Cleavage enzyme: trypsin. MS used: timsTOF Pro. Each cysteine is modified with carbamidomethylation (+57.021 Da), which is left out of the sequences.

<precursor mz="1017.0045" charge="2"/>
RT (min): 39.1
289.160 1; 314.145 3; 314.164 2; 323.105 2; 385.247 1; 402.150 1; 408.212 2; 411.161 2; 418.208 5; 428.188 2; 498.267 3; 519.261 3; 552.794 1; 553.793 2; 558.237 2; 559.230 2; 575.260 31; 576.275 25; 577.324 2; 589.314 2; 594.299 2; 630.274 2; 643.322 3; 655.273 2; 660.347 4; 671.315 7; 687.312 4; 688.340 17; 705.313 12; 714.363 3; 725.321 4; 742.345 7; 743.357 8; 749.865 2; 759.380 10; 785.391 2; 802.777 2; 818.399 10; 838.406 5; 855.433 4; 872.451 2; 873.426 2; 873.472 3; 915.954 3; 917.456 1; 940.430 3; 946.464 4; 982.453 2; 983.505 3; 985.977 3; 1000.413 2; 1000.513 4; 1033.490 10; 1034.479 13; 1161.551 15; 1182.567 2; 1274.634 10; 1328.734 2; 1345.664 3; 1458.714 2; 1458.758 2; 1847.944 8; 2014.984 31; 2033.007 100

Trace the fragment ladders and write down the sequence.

For precursor m/z 1017.0045 and charge 2+: neutral mass 2031.994 Da.

y series, read from the C-terminus, beginning at water plus a proton (19.018):
y2 289.160: +270.142 = possibly N + R
y3 418.208: +129.048 = E
y4 519.261: +101.053 = T
y5 576.275: +57.014 = G
y6 705.313: +129.038 = E
y7 818.399: +113.086 = L/I
y8 946.464: +128.065 = Q
y9 1033.490: +87.026 = S
y10 1161.551: +128.061 = Q
y11 1274.634: +113.083 = L/I
y12 1345.664: +71.030 = A
y13 1458.758: +113.094 = L/I
y? 1847.944: +389.186 = residues not identified by this step
Last y ion to MH+: 185.06 = residues not identified by this step

b series read N-terminus first; origin at a proton (1.007):
b? 314.145: +313.138 = residues not identified by this step
b? 428.188: +114.043 = N
b? 575.260: +147.072 = F
b? 688.340: +113.080 = L/I
b? 759.380: +71.040 = A
b? 872.451: +113.071 = L/I
b? 1000.513: +128.062 = Q

Between the cleavages of b 314.145 and y 1847.944, by the precursor mass: 128.08 = Q

Combined: [gap 185.06]QNFLALQSQLEGTE[gap 270.142]. These steps give only the mass of each gap. L stands for leucine or isoleucine, which have the same mass.

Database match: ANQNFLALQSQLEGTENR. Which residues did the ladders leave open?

- AN: calculated 185.080, observed 185.06
- NR: calculated 270.144, observed 270.142
The whole peptide comes to 2031.997 Da, against 2031.994 measured.

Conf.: confident
Peaks accounted for: 2033.007 = p | 575.260 = b5 | 576.275 = y5 | 688.340 = b6 | 1161.551 = y10 | 705.313 = y6 | 1033.490 = y9 | 818.399 = y7 | 1274.634 = y11 | 759.380 = b7 | 1847.944 = y16 | 742.345 = b7-NH3 | 671.315 = b6-NH3 | 418.208 = y3 | 660.347 = a6 | 1000.513 = b9 | 687.312 = y6-H2O | 946.464 = y8 | 855.433 = b8-NH3 | 1345.664 = y12 | 915.954 = y16-NH3^2 | 983.505 = b9-NH3 | 519.261 = y4 | 314.145 = b3 | 428.188 = b4 | 411.161 = b4-NH3 | 872.451 = b8 | 558.237 = b5-NH3 | 1458.758 = y13 | 289.160 = y2